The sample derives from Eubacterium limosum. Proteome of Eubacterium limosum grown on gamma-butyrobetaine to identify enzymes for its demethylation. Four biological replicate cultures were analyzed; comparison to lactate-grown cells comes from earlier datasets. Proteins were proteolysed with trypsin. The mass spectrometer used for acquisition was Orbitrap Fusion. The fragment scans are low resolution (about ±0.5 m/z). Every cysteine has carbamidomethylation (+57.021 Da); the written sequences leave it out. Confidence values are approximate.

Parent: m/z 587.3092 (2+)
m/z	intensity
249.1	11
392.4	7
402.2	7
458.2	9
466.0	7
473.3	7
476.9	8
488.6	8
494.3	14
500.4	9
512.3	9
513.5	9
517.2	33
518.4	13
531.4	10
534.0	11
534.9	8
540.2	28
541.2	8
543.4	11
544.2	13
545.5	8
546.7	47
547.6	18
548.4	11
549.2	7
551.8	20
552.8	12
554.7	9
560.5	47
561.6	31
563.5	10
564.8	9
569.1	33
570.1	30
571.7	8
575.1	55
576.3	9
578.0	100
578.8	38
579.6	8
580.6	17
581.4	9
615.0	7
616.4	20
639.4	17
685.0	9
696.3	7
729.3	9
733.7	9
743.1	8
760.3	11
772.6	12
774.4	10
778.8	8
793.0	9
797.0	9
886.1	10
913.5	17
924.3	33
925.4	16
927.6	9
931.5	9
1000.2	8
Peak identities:
  402.2 y3
  517.2 y4
  616.4 y5
  729.3 y6
  931.5 y8
  772.6 b7
  913.5 y8-H2O
  639.4 b6-H2O
  578.0 precursor-H2O++
  518.4 y4 M+1
First choice: ELSDLVDINR
Chance of being right: 0.98
Mods: none; Monoisotopic mass: 1172.6037 Da; Precursor error: +0.1 ppm; Neutral mass: 1172.604 Da; Stretches of unproven order: E1-L2, S3-D4, I8-R10